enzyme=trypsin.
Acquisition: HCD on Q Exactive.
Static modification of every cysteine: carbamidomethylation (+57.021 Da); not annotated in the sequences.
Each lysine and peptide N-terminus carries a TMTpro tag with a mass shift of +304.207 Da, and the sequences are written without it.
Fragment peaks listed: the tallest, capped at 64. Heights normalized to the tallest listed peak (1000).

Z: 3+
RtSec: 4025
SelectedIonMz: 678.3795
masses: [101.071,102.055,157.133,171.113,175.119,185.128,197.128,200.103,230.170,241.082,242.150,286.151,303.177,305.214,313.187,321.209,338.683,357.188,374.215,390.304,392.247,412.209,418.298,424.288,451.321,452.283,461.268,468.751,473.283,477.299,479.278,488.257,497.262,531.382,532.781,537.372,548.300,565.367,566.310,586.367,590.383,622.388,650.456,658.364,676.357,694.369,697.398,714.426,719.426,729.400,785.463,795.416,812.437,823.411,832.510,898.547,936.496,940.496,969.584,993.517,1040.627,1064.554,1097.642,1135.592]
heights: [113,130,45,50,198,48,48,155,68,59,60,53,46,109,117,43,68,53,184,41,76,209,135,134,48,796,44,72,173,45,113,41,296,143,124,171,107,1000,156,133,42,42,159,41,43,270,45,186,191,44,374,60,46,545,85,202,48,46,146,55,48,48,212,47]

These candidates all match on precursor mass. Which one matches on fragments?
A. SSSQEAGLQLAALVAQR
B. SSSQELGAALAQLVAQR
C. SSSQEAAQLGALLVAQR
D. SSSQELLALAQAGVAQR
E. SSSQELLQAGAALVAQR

SSSQELGAALAQLVAQR, candidate B.

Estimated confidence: confident, 99%
Fragment annotation: y1 (175.119), y2 (303.177), y3 (374.215), y4 (473.283), y5 (586.367), y6 (714.426), y7 (785.463), y8 (898.547), y9 (969.584), y10 (1040.627), y11 (1097.642), b1 (392.247), b2 (479.278), b3 (566.310), b4 (694.369), b5 (823.411), b6 (936.496), b7 (993.517), b8 (1064.554), b9 (1135.592), y2-NH3 (286.151), y3-NH3 (357.188), y6-NH3 (697.398), y16-H2O++ (812.437), b2-H2O (461.268), b3-H2O (548.300), b4-H2O (676.357), a5 (795.416), int. AL-CO (157.133), int. LG (171.113), int. AL (185.128), int. AQ (200.103), int. QL (242.150), int. LAQ (313.187), immonium Q (101.071), immonium E (102.055), intact tag (305.214)